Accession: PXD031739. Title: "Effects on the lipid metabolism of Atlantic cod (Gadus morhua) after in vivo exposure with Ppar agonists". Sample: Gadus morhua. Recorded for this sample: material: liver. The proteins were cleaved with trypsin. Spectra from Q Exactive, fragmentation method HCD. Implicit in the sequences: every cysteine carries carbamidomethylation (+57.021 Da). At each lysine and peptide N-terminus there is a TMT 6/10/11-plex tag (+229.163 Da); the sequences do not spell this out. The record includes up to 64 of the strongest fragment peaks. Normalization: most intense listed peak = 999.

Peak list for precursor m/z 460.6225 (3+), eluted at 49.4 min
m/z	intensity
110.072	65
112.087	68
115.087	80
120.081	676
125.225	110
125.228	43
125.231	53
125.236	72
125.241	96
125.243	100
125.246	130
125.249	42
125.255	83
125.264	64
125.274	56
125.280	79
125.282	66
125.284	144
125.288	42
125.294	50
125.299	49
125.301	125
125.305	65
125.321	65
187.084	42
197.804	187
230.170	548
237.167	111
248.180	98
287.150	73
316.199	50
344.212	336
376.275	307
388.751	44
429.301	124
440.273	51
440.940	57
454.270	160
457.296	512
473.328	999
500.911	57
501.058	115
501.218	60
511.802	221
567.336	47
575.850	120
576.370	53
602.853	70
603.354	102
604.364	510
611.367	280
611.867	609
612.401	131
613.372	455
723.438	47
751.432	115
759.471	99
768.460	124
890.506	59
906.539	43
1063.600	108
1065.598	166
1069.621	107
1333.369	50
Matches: {"NLFFRPK": "99%"}
PTMs: only the fixed ones
Chemical formula: C61[13C]8H108N14[15N]2O13
Share of listed intensity explained: 51%
Bonds covered: 6 of 6
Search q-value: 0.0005
Protein: Caspase-6 (A0A8C5F9A5)
Protein's organism: Gadus morhua
Order not fixed by the main ion series: none
Peak annotations: 473.328 y2; 120.081 imm(F); 230.170 intact tag; 457.296 b2; 604.364 b3; 344.212 b1; 376.275 y1; 454.270 b5²⁺; 612.401 y3-NH3; 429.301 a2; 751.432 b4; 237.167 y2²⁺; 759.471 y4-NH3; 112.087 imm(R-NH3); 890.506 b5-NH3; 576.370 a3; 440.273 b2-NH3; 723.438 a4; 388.751 y4²⁺; 906.539 y5-NH3